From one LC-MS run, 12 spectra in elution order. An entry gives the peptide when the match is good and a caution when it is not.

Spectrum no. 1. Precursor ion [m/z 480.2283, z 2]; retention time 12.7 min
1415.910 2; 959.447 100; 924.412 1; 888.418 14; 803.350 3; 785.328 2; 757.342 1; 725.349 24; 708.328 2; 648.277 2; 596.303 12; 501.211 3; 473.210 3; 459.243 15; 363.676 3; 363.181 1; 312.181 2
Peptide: AYEHFHR, probability 0.99
Taxon: Homo sapiens
Explained peaks:
1415.910 2 ?; 959.447 100 p; 924.412 1 ?; 888.418 14 y6; 803.350 3 ?; 785.328 2 b6; 757.342 1 a6; 725.349 24 y5; 708.328 2 y5-NH3; 648.277 2 b5; 596.303 12 y4; 501.211 3 b4; 473.210 3 ?; 459.243 15 y3; 363.676 3 ?; 363.181 1 y5++; 312.181 2 y2

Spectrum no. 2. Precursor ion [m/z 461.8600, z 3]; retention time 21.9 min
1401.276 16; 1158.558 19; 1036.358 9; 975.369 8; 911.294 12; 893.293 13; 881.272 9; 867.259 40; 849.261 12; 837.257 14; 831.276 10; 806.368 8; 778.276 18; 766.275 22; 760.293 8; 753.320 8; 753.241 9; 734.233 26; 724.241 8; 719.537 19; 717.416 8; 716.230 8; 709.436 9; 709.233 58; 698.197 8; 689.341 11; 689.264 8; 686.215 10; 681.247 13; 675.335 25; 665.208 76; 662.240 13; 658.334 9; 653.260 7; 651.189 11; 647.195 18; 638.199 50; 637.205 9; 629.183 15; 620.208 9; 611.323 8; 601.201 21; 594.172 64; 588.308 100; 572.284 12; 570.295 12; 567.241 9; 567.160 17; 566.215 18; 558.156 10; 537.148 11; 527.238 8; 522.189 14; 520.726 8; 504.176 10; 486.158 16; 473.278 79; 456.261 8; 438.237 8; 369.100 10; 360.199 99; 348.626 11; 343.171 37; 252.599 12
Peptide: TENPGDASDLQGR + an aluminium ion in place of three protons (+23.958 Da) (site open), probability 0.90
Taxon: Homo sapiens
Explained peaks:
1401.276 16 ?; 1158.558 19 ?; 1036.358 9 ?; 975.369 8 ?; 911.294 12 b9; 893.293 13 b9-H2O; 881.272 9 ?; 867.259 40 ?; 849.261 12 ?; 837.257 14 ?; 831.276 10 ?; 806.368 8 ?; 778.276 18 ?; 766.275 22 ?; 760.293 8 ?; 753.320 8 ?; 753.241 9 ?; 734.233 26 ?; 724.241 8 ?; 719.537 19 ?; 717.416 8 ?; 716.230 8 ?; 709.436 9 ?; 709.233 58 b7; 698.197 8 ?; 689.341 11 ?; 689.264 8 ?; 686.215 10 ?; 681.247 13 ?; 675.335 25 y6; 665.208 76 ?; 662.240 13 ?; 658.334 9 ?; 653.260 7 ?; 651.189 11 ?; 647.195 18 ?; 638.199 50 b6; 637.205 9 ?; 629.183 15 ?; 620.208 9 ?; 611.323 8 ?; 601.201 21 ?; 594.172 64 ?; 588.308 100 y5; 572.284 12 ?; 570.295 12 y5-H2O; 567.241 9 ?; 567.160 17 ?; 566.215 18 ?; 558.156 10 ?; 537.148 11 ?; 527.238 8 ?; 522.189 14 ?; 520.726 8 ?; 504.176 10 ?; 486.158 16 ?; 473.278 79 y4; 456.261 8 y4-NH3; 438.237 8 ?; 369.100 10 b3; 360.199 99 y3; 348.626 11 ?; 343.171 37 y3-NH3; 252.599 12 ?

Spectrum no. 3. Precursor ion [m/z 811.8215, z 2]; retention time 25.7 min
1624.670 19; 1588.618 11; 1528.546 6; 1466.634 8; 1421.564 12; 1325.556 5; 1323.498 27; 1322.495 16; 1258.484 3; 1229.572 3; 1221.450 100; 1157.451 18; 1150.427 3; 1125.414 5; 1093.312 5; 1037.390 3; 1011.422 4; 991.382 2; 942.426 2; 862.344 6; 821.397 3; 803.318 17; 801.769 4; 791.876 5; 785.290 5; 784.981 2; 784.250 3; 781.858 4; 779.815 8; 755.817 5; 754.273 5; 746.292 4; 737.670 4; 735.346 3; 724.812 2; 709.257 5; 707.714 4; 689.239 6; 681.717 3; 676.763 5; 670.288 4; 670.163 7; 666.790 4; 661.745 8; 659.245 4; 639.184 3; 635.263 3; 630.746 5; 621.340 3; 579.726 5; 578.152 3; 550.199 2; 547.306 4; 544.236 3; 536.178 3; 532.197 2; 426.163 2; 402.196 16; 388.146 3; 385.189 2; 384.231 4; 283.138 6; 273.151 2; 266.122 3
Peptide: NSVTPDM[+15.9949]MEEM[+31.9898]YK, probability 0.20; or NSVTPDM[+15.9949]M[+31.9898]EEMYK, probability 0.15; or something else, probability 0.65
The site of the modification is ambiguous.
Explained peaks, taking the likeliest candidate:
1624.670 19 ?; 1588.618 11 ?; 1528.546 6 ?; 1466.634 8 ?; 1421.564 12 y11; 1325.556 5 ?; 1323.498 27 ?; 1322.495 16 y10; 1258.484 3 ?; 1229.572 3 ?; 1221.450 100 y9; 1157.451 18 y9-CH4SO; 1150.427 3 b10; 1125.414 5 ?; 1093.312 5 ?; 1037.390 3 ?; 1011.422 4 ?; 991.382 2 ?; 942.426 2 ?; 862.344 6 y6; 821.397 3 ?; 803.318 17 p-NH3++; 801.769 4 ?; 791.876 5 ?; 785.290 5 ?; 784.981 2 ?; 784.250 3 ?; 781.858 4 ?; 779.815 8 ?; 755.817 5 ?; 754.273 5 ?; 746.292 4 y12-NH3++; 737.670 4 ?; 735.346 3 ?; 724.812 2 ?; 709.257 5 ?; 707.714 4 ?; 689.239 6 ?; 681.717 3 ?; 676.763 5 ?; 670.288 4 ?; 670.163 7 ?; 666.790 4 ?; 661.745 8 y10++; 659.245 4 ?; 639.184 3 ?; 635.263 3 ?; 630.746 5 ?; 621.340 3 ?; 579.726 5 ?; 578.152 3 ?; 550.199 2 ?; 547.306 4 ?; 544.236 3 ?; 536.178 3 ?; 532.197 2 ?; 426.163 2 ?; 402.196 16 b4; 388.146 3 ?; 385.189 2 ?; 384.231 4 ?; 283.138 6 b3-H2O; 273.151 2 a3; 266.122 3 ?

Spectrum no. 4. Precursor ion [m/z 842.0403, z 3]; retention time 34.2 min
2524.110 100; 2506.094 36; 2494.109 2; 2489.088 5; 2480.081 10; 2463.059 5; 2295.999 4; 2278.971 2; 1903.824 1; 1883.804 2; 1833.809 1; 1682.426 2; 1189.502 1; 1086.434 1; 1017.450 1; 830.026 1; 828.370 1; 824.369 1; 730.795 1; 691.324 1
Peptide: LDQGNLHTSVSSAQGQDAAQSEEK + an aluminium ion in place of three protons (+23.958 Da) (site open), probability 0.40; or something else, probability 0.60
Explained peaks:
2524.110 100 p; 2506.094 36 ?; 2494.109 2 ?; 2489.088 5 ?; 2480.081 10 ?; 2463.059 5 ?; 2295.999 4 y22; 2278.971 2 y22-NH3; 1903.824 1 ?; 1883.804 2 y18; 1833.809 1 b18; 1682.426 2 ?; 1189.502 1 b23++; 1086.434 1 y10; 1017.450 1 ?; 830.026 1 ?; 828.370 1 ?; 824.369 1 ?; 730.795 1 ?; 691.324 1 y6

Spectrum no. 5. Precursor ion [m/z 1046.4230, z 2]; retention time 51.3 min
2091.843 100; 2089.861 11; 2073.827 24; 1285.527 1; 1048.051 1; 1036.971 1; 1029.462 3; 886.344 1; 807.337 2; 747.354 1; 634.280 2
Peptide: GDRSEDFGVNEDLADSDAR plus an aluminium ion in place of three protons (+23.958 Da), site not determined, probability 0.40; or something else, probability 0.60
Explained peaks:
2091.843 100 p; 2089.861 11 ?; 2073.827 24 ?; 1285.527 1 y12; 1048.051 1 ?; 1036.971 1 ?; 1029.462 3 ?; 886.344 1 y8; 807.337 2 b7; 747.354 1 y7; 634.280 2 y6

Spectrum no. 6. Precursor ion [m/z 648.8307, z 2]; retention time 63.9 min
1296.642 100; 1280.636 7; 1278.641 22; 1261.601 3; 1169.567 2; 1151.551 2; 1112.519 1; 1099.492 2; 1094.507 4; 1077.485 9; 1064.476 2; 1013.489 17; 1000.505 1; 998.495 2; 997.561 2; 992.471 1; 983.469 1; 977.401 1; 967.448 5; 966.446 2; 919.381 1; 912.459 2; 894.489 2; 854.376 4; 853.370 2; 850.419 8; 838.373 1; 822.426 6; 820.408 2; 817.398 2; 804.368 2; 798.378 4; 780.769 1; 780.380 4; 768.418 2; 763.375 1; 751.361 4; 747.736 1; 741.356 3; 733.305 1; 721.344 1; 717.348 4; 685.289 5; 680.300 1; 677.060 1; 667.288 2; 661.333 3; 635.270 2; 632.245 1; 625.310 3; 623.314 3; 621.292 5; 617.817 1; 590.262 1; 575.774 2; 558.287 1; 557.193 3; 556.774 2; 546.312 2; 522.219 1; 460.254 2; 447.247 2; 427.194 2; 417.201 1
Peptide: ALNSIIDVYHK, carrying an aluminium ion in place of three protons (+23.958 Da) at an undetermined site, probability 0.90
Taxon: Homo sapiens
Explained peaks:
1296.642 100 ?; 1280.636 7 ?; 1278.641 22 ?; 1261.601 3 ?; 1169.567 2 ?; 1151.551 2 ?; 1112.519 1 y9; 1099.492 2 ?; 1094.507 4 y9-H2O; 1077.485 9 ?; 1064.476 2 ?; 1013.489 17 b9; 1000.505 1 ?; 998.495 2 y8; 997.561 2 ?; 992.471 1 ?; 983.469 1 ?; 977.401 1 ?; 967.448 5 ?; 966.446 2 ?; 919.381 1 ?; 912.459 2 ?; 894.489 2 ?; 854.376 4 ?; 853.370 2 ?; 850.419 8 b8; 838.373 1 ?; 822.426 6 ?; 820.408 2 ?; 817.398 2 ?; 804.368 2 ?; 798.378 4 y6; 780.769 1 ?; 780.380 4 ?; 768.418 2 ?; 763.375 1 ?; 751.361 4 b7; 747.736 1 ?; 741.356 3 ?; 733.305 1 ?; 721.344 1 ?; 717.348 4 ?; 685.289 5 y5; 680.300 1 ?; 677.060 1 ?; 667.288 2 y5-H2O; 661.333 3 ?; 635.270 2 ?; 632.245 1 ?; 625.310 3 ?; 623.314 3 ?; 621.292 5 ?; 617.817 1 ?; 590.262 1 ?; 575.774 2 b10++; 558.287 1 ?; 557.193 3 ?; 556.774 2 y9++; 546.312 2 y4; 522.219 1 ?; 460.254 2 ?; 447.247 2 ?; 427.194 2 ?; 417.201 1 ?

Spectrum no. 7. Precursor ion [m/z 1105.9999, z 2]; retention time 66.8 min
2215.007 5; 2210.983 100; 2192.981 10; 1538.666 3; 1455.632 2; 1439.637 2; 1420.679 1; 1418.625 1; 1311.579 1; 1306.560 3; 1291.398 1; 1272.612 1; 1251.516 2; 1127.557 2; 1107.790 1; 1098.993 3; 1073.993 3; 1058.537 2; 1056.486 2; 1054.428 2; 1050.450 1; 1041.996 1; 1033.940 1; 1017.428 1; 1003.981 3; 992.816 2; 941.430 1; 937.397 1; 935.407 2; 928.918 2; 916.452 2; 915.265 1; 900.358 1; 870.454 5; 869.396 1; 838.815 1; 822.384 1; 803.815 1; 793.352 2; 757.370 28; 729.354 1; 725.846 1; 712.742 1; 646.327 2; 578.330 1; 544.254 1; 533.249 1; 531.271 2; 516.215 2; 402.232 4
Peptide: NGMTLLM[+31.9898]M[+15.9949]GSADALPEEPSAK, probability 0.25; or NGM[+15.9949]TLLM[+31.9898]MGSADALPEEPSAK, probability 0.10; or NGM[+15.9949]TLLMM[+31.9898]GSADALPEEPSAK, probability 0.05; or something else, probability 0.60
The site of the modification is ambiguous.
Explained peaks, taking the likeliest candidate:
2215.007 5 ?; 2210.983 100 p; 2192.981 10 ?; 1538.666 3 ?; 1455.632 2 ?; 1439.637 2 ?; 1420.679 1 ?; 1418.625 1 y14; 1311.579 1 ?; 1306.560 3 ?; 1291.398 1 ?; 1272.612 1 ?; 1251.516 2 ?; 1127.557 2 y11; 1107.790 1 ?; 1098.993 3 ?; 1073.993 3 p-CH4SO++; 1058.537 2 ?; 1056.486 2 ?; 1054.428 2 ?; 1050.450 1 ?; 1041.996 1 ?; 1033.940 1 ?; 1017.428 1 ?; 1003.981 3 ?; 992.816 2 ?; 941.430 1 ?; 937.397 1 ?; 935.407 2 ?; 928.918 2 ?; 916.452 2 ?; 915.265 1 ?; 900.358 1 ?; 870.454 5 y8; 869.396 1 ?; 838.815 1 ?; 822.384 1 ?; 803.815 1 ?; 793.352 2 b7; 757.370 28 y7; 729.354 1 ?; 725.846 1 ?; 712.742 1 ?; 646.327 2 ?; 578.330 1 ?; 544.254 1 ?; 533.249 1 ?; 531.271 2 y5; 516.215 2 ?; 402.232 4 y4

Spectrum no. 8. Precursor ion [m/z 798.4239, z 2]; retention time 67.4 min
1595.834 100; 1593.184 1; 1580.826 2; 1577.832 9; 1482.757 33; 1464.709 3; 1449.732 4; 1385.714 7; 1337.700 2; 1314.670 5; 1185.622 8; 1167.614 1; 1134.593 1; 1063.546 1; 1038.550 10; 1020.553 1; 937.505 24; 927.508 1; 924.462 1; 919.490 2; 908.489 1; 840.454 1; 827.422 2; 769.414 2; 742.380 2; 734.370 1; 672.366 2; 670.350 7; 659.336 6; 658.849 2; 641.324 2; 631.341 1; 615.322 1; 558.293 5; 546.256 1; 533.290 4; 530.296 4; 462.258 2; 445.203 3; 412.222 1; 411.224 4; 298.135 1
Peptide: LPAEFTPAVHASLDK, probability 0.99
Taxon: Homo sapiens
Explained peaks:
1595.834 100 p; 1593.184 1 ?; 1580.826 2 ?; 1577.832 9 ?; 1482.757 33 y14; 1464.709 3 ?; 1449.732 4 b14; 1385.714 7 y13; 1337.700 2 ?; 1314.670 5 y12; 1185.622 8 y11; 1167.614 1 y11-H2O; 1134.593 1 b11; 1063.546 1 b10; 1038.550 10 y10; 1020.553 1 y10-H2O; 937.505 24 y9; 927.508 1 ?; 924.462 1 ?; 919.490 2 y9-H2O; 908.489 1 b9-H2O; 840.454 1 y8; 827.422 2 b8; 769.414 2 y7; 742.380 2 ?; 734.370 1 ?; 672.366 2 ?; 670.350 7 y6; 659.336 6 b6; 658.849 2 b13-H2O++; 641.324 2 b6-H2O; 631.341 1 a6; 615.322 1 ?; 558.293 5 b5; 546.256 1 int. PAEFT; 533.290 4 y5; 530.296 4 a5; 462.258 2 y4; 445.203 3 int. PAEF; 412.222 1 y8-NH3++; 411.224 4 b4; 298.135 1 ?

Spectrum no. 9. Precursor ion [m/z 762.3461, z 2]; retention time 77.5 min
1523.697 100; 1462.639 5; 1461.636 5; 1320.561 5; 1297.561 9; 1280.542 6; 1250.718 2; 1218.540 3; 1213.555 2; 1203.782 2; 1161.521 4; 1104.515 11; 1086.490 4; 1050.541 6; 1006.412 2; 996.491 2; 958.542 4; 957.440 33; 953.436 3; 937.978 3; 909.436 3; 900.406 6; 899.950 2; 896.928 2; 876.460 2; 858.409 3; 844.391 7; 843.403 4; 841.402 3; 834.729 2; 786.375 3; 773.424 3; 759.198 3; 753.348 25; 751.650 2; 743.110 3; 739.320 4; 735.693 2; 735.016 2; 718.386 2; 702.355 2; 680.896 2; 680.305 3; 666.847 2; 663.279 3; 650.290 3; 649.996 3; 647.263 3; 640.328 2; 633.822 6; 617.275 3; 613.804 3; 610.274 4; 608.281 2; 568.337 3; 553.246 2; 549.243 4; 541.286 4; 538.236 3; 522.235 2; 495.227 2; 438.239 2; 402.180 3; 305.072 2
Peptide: FGTGGFGGGFGGSFSGK, probability 0.99
Taxon: Homo sapiens
Explained peaks:
1523.697 100 p; 1462.639 5 ?; 1461.636 5 ?; 1320.561 5 b15; 1297.561 9 ?; 1280.542 6 ?; 1250.718 2 ?; 1218.540 3 y14; 1213.555 2 ?; 1203.782 2 ?; 1161.521 4 y13; 1104.515 11 y12; 1086.490 4 y12-H2O; 1050.541 6 ?; 1006.412 2 ?; 996.491 2 ?; 958.542 4 ?; 957.440 33 y11; 953.436 3 ?; 937.978 3 ?; 909.436 3 ?; 900.406 6 y10; 899.950 2 ?; 896.928 2 ?; 876.460 2 ?; 858.409 3 ?; 844.391 7 ?; 843.403 4 y9; 841.402 3 ?; 834.729 2 ?; 786.375 3 y8; 773.424 3 ?; 759.198 3 ?; 753.348 25 p-H2O++; 751.650 2 ?; 743.110 3 ?; 739.320 4 ?; 735.693 2 ?; 735.016 2 ?; 718.386 2 ?; 702.355 2 ?; 680.896 2 ?; 680.305 3 y16-NH3++; 666.847 2 ?; 663.279 3 b8-H2O; 650.290 3 ?; 649.996 3 ?; 647.263 3 ?; 640.328 2 ?; 633.822 6 ?; 617.275 3 ?; 613.804 3 ?; 610.274 4 ?; 608.281 2 ?; 568.337 3 ?; 553.246 2 ?; 549.243 4 b6-H2O; 541.286 4 ?; 538.236 3 ?; 522.235 2 ?; 495.227 2 ?; 438.239 2 y4; 402.180 3 b5-H2O; 305.072 2 ?

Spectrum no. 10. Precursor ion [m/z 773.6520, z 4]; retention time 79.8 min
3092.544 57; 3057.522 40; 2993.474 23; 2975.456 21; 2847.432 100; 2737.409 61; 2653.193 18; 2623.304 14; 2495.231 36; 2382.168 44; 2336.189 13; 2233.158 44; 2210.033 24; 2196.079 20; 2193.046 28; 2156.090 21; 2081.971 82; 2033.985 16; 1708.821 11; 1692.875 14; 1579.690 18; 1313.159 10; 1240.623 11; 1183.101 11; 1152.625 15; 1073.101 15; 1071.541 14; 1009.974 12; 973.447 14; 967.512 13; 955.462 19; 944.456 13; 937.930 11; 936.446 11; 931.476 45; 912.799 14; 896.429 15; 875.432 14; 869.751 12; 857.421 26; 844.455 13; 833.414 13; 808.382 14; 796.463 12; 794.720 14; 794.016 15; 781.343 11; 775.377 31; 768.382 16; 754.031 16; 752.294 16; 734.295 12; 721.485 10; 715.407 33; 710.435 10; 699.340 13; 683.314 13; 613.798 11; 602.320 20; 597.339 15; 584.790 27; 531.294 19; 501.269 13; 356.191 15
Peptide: unassigned

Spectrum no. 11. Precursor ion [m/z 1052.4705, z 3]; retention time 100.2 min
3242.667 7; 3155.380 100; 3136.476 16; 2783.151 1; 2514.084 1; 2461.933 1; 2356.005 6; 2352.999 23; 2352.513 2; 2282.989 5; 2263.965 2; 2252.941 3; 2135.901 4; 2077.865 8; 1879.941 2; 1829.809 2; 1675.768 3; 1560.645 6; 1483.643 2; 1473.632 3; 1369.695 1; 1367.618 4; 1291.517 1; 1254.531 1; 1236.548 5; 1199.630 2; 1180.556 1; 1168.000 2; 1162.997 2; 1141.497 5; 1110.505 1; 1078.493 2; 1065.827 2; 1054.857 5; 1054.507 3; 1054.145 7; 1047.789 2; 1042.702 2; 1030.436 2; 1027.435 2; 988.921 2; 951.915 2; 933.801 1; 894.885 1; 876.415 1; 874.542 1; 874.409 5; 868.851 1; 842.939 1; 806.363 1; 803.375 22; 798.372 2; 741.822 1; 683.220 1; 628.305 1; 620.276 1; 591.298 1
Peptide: YRGDQDATM[+15.9949]SILDISMM[+31.9898]TGFAPDTDDLK, probability 0.25; or YRGDQDATM[+15.9949]SILDISM[+31.9898]MTGFAPDTDDLK, probability 0.15; or something else, probability 0.60
The site of the modification is ambiguous.
Explained peaks, taking the likeliest candidate:
3242.667 7 ?; 3155.380 100 p; 3136.476 16 ?; 2783.151 1 ?; 2514.084 1 ?; 2461.933 1 ?; 2356.005 6 ?; 2352.999 23 b21; 2352.513 2 ?; 2282.989 5 ?; 2263.965 2 b20-H2O; 2252.941 3 ?; 2135.901 4 ?; 2077.865 8 b18; 1879.941 2 ?; 1829.809 2 ?; 1675.768 3 ?; 1560.645 6 y14; 1483.643 2 ?; 1473.632 3 y13; 1369.695 1 ?; 1367.618 4 b12; 1291.517 1 ?; 1254.531 1 b11; 1236.548 5 b11-H2O; 1199.630 2 ?; 1180.556 1 ?; 1168.000 2 b21-H2O++; 1162.997 2 ?; 1141.497 5 b20++; 1110.505 1 ?; 1078.493 2 y10; 1065.827 2 ?; 1054.857 5 ?; 1054.507 3 ?; 1054.145 7 ?; 1047.789 2 ?; 1042.702 2 ?; 1030.436 2 b18-H2O++; 1027.435 2 ?; 988.921 2 b17++; 951.915 2 ?; 933.801 1 ?; 894.885 1 y16++; 876.415 1 ?; 874.542 1 ?; 874.409 5 y8; 868.851 1 ?; 842.939 1 ?; 806.363 1 ?; 803.375 22 y7; 798.372 2 b14++; 741.822 1 b13++; 683.220 1 ?; 628.305 1 ?; 620.276 1 b5; 591.298 1 y5

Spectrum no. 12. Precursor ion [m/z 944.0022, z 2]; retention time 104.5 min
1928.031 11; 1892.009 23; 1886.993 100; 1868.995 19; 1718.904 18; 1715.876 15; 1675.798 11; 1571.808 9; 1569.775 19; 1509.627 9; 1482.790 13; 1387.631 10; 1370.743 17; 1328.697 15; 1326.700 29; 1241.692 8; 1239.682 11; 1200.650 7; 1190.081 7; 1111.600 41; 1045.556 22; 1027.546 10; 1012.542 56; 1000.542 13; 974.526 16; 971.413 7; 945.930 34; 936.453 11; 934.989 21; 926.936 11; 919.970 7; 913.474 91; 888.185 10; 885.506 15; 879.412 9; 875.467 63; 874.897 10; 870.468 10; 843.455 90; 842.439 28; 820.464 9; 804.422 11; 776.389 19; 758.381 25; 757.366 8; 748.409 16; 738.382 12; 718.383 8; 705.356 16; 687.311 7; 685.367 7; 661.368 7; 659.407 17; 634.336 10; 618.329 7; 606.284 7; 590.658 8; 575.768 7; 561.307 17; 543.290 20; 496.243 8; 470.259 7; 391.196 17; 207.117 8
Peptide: AVSFK[+27.9949]SQVVAGTNYFIK, probability 0.40; or something else, probability 0.60
Explained peaks:
1928.031 11 ?; 1892.009 23 ?; 1886.993 100 p; 1868.995 19 ?; 1718.904 18 ?; 1715.876 15 ?; 1675.798 11 ?; 1571.808 9 ?; 1569.775 19 ?; 1509.627 9 ?; 1482.790 13 y13; 1387.631 10 ?; 1370.743 17 ?; 1328.697 15 ?; 1326.700 29 y12; 1241.692 8 ?; 1239.682 11 y11; 1200.650 7 ?; 1190.081 7 ?; 1111.600 41 y10; 1045.556 22 b10; 1027.546 10 b10-H2O; 1012.542 56 y9; 1000.542 13 ?; 974.526 16 b9; 971.413 7 ?; 945.930 34 ?; 936.453 11 ?; 934.989 21 p-H2O++; 926.936 11 ?; 919.970 7 ?; 913.474 91 y8; 888.185 10 ?; 885.506 15 ?; 879.412 9 ?; 875.467 63 b8; 874.897 10 ?; 870.468 10 ?; 843.455 90 ?; 842.439 28 y7; 820.464 9 ?; 804.422 11 ?; 776.389 19 b7; 758.381 25 b7-H2O; 757.366 8 ?; 748.409 16 ?; 738.382 12 ?; 718.383 8 ?; 705.356 16 ?; 687.311 7 ?; 685.367 7 ?; 661.368 7 ?; 659.407 17 ?; 634.336 10 ?; 618.329 7 ?; 606.284 7 ?; 590.658 8 ?; 575.768 7 ?; 561.307 17 b5; 543.290 20 b5-H2O; 496.243 8 ?; 470.259 7 ?; 391.196 17 int. SFK[+27.9949]; 207.117 8 ?

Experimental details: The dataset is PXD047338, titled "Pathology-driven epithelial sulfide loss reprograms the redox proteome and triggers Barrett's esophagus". Material from Homo sapiens was analysed. Proteolysis was carried out with trypsin. Analysis was carried out on timsTOF Pro 2.